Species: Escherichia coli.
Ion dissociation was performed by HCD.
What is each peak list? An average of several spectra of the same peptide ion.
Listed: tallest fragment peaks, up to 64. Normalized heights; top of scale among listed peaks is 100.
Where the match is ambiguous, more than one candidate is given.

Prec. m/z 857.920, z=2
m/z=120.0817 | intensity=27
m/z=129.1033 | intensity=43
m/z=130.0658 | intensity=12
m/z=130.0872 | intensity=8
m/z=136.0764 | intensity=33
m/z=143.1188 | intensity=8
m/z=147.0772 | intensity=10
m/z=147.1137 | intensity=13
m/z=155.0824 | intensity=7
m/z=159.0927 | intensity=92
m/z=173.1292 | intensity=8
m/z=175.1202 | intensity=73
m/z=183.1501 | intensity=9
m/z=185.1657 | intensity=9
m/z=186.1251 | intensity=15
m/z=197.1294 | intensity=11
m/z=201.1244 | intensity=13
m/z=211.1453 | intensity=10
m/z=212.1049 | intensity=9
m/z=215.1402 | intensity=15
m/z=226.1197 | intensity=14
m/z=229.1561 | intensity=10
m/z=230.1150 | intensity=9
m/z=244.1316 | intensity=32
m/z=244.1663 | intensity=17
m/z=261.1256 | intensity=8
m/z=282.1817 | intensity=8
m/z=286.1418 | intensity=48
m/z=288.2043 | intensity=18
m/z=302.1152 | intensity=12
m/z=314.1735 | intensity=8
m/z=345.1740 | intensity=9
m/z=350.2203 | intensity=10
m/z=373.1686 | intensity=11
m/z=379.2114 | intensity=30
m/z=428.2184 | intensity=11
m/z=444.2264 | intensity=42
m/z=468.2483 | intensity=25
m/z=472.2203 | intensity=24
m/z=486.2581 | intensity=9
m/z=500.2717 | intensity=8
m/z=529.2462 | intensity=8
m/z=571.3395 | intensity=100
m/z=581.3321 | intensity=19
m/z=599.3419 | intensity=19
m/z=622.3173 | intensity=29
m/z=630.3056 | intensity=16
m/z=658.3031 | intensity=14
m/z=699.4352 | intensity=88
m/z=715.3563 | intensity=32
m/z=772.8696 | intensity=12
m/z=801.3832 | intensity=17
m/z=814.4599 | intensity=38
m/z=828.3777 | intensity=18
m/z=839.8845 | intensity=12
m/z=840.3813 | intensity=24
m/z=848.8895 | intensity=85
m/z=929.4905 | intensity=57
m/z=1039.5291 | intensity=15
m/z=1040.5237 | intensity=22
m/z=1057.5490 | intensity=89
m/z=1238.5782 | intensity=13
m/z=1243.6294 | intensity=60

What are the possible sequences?
LGDWWQDDKPWLR
Est. probability: 99%

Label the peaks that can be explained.
y4 (571.3395), imm W (159.0927), y8 (1057.5490), y5 (699.4352), y1 (175.1202), y9 (1243.6294), y7 (929.4905), b3 (286.1418), a4 (444.2264), y6 (814.4599), int(DK) (244.1316), y10++ (715.3563), y9++ (622.3173), b4 (472.2203), y8-NH3 (1040.5237), y2 (288.2043), y12++ (801.3832), a5 (630.3056), y8-H2O (1039.5291), b5 (658.3031), int(DW) (302.1152), y11++ (772.8696), int(WW) (373.1686), int(WW-CO) (345.1740), a2 (143.1188)

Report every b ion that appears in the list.
b3, b4 and b5.